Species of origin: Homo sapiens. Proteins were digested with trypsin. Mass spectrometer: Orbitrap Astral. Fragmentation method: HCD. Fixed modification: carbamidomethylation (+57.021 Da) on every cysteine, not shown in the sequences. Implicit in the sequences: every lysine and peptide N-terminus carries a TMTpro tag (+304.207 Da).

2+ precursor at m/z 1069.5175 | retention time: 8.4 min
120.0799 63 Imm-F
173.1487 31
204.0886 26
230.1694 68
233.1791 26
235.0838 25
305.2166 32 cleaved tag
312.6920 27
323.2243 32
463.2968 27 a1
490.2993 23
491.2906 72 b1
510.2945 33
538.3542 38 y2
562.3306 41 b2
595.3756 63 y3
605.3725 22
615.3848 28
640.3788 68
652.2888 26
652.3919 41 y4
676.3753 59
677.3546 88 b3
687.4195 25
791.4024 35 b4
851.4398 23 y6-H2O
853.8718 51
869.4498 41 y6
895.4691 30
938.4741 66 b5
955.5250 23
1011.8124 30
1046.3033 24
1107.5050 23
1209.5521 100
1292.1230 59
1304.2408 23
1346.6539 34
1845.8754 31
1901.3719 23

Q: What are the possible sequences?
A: WADNFMAEGCGGSK (confidence 99%)

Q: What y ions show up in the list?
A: y2, y3, y4 and y6.